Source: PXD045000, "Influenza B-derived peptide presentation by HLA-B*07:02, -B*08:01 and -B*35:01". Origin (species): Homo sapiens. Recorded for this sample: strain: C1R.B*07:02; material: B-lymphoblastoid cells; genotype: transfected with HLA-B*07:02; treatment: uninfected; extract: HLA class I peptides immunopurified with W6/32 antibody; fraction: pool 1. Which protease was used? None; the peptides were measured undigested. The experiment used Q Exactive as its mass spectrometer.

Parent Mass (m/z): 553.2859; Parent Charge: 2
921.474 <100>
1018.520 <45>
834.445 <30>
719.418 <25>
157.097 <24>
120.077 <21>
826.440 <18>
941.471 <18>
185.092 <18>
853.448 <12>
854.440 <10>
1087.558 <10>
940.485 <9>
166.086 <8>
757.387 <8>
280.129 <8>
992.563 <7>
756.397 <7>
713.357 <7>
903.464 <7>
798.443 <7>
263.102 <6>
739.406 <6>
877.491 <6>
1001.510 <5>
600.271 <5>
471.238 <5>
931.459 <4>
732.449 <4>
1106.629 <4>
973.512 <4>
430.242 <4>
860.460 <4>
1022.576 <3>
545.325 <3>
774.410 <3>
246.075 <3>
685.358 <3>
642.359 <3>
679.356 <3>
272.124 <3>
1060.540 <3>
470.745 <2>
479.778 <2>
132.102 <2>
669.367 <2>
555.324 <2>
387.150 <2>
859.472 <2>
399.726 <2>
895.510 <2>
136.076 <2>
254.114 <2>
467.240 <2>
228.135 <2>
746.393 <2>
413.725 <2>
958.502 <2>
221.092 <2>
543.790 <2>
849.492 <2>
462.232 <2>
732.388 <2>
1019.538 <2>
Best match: SPSDGRILNF
Est. probability: 99%
Bonds covered: 8 of 9
From protein: Phosphatidylserine decarboxylase proenzyme, mitochondrial (PISD, Q9UG56)
Measured neutral mass: 1104.557 Da
Identified fragments: a2 (157.097), y1 (166.086), b2 (185.092), internal LN (228.135), b3-H2O (254.114), y2-NH3 (263.102), b3 (272.124), y2 (280.129), b4 (387.150), b8++ (413.725), b9-NH3++ (462.232), b9++ (470.745), b6 (600.271), a7 (685.358), b7 (713.357), y6 (719.418), a8 (798.443), b8 (826.440), y7 (834.445), y8-H2O (903.464), y8 (921.474), b9 (940.485), y9-NH3 (1001.510), y9 (1018.520)